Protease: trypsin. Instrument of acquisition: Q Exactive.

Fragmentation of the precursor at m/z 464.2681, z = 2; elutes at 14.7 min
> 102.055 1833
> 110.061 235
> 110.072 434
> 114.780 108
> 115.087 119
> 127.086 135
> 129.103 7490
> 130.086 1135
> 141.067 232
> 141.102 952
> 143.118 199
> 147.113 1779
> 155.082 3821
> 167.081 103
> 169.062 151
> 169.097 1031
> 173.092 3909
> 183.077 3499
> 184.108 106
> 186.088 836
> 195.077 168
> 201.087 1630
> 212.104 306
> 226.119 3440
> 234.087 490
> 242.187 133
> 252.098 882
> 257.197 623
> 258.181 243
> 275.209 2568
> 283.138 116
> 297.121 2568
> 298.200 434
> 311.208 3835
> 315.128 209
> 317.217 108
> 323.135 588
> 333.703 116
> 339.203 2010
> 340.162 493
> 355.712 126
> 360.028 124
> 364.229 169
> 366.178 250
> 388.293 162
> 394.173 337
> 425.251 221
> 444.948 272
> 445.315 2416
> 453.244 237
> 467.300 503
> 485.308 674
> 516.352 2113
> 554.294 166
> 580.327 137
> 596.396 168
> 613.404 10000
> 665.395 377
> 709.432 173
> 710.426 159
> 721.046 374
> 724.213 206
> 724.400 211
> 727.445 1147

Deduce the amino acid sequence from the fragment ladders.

Precursor record: m/z 464.2681 | charge 2+ | neutral mass 926.522 Da.

From a start of water plus a proton (19.018), the y ions read from the C-terminal end:
y1 147.113: +128.095 = K
y2 275.209: +128.096 = K
y3 388.293: +113.084 = L/I
y4 445.315: +57.022 = G
y5 516.352: +71.037 = A
y6 613.404: +97.052 = P
y7 727.445: +114.041 = N
Remainder from the last y ion to MH+: 200.08 = a mass that would fit A + E

b ions in order from the N-terminus, measured from a proton (1.007):
b2 201.087: +200.080 = a mass that would fit A + E
b3 315.128: +114.041 = N

Result: (200.080 Da)NPAGLKK, incomplete where a mass is shown. L = Leu or Ile.

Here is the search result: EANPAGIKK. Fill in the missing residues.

EA weighs 200.080, for the gap of 200.080.
Its calculated mass is 926.519 Da, and the precursor gives 926.522.

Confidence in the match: 99%
Interpreted peaks:
y_1 +K	147.113
y_2 +K	275.209
y_3 +I	388.293
y_4 +G	445.315
y_5 +A	516.352
y_6 +P	613.404
y_7 +N	727.445
y_7(2+)	364.229
b_2 +EA	201.087
b_3 +N	315.128
y_1-H2O	129.103
y_1-NH3	130.086
y_2-H2O	257.197
y_2-NH3	258.181
y_7-NH3	710.426
y_7-NH3(2+)	355.712
b_2-H2O	183.077
b_3-H2O	297.121
b_4-H2O	394.173
a_1	102.055
a_2	173.092
PA-CO internal	141.102
PA internal	169.097
NP-CO internal	184.108
AN internal	186.088
NP internal	212.104
PAG internal	226.119
IK internal	242.187
ANP internal	283.138
PAGI internal	339.203
NPAG internal	340.162
PAGIK internal	467.300